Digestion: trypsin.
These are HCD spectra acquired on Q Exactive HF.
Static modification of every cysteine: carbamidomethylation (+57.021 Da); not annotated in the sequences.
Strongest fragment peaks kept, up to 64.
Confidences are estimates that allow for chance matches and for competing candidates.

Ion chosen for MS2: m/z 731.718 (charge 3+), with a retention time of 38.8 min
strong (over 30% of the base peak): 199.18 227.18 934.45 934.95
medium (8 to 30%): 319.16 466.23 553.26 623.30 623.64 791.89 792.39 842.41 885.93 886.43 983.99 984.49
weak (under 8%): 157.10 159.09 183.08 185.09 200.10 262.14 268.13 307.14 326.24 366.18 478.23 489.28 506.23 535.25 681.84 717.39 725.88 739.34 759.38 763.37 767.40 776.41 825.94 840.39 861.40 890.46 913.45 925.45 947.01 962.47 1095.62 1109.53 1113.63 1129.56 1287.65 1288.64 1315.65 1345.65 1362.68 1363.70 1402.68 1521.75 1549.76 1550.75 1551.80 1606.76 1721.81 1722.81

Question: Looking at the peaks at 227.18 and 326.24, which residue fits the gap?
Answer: A residue mass of 99.07, that of valine (V), matches the observed gap of 99.06.

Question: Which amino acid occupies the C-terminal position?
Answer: It is lysine (K).

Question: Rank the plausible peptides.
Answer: {"ILVPSTGYPRPTATWSFGDK": 0.99}

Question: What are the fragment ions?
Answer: {"internal PS-CO": 157.10, "imm(W)": 159.09, "internal PS": 185.09, "a2": 199.18, "b2": 227.18, "y2": 262.14, "y5-H2O^2": 268.13, "y3": 319.16, "b3": 326.24, "y4": 466.23, "internal PSTGY": 506.23, "y5-H2O": 535.25, "y5": 553.26, "y17^3": 623.30, "y17^3 isotope": 623.64, "y12^2": 681.84, "y6": 739.34, "y13^2": 763.37, "y14^2": 791.89, "y14^2 isotope": 792.39, "y7": 840.39, "y15^2": 842.41, "y16^2": 885.93, "y16^2 isotope": 886.43, "y17-H2O^2": 925.45, "y17^2": 934.45, "y17^2 isotope": 934.95, "y18^2": 983.99, "y18^2 isotope": 984.49, "y10": 1109.53, "y12-NH3": 1345.65, "y12": 1362.68}